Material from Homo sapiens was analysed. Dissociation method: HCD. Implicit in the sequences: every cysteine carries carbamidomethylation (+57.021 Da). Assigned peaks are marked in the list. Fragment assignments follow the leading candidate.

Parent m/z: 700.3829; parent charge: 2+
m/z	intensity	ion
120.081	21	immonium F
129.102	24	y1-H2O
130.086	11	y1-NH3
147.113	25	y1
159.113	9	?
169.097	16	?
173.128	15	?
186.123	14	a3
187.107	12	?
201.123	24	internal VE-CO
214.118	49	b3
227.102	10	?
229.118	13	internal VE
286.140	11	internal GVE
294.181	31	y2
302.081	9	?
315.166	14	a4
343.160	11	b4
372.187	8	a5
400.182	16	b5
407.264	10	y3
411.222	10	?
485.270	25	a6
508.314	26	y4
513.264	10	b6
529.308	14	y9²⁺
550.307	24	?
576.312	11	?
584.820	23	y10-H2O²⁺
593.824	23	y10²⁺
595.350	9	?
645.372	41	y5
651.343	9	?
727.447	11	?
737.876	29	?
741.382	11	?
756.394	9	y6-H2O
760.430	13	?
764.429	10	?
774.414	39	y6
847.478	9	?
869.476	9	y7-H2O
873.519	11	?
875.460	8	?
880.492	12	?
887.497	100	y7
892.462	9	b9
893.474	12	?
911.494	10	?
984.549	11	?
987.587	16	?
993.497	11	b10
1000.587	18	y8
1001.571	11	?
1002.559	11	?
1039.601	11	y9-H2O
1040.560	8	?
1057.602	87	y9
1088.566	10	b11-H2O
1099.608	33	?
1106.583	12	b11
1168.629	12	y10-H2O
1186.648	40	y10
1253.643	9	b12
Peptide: GGVEGILEHTLFK (confidence 99%)
Molecular formula: C64H102N16O19; Calculated monoisotopic mass: 1398.7507 Da; Precursor error: +0.4 ppm; Backbone bonds with an ion: 10 of 12; Protein match: Pre-mRNA-processing-splicing factor 8 (PRPF8, Q6P2Q9); Location: 1479-1491; Order not fixed by the main ion series: G1-V3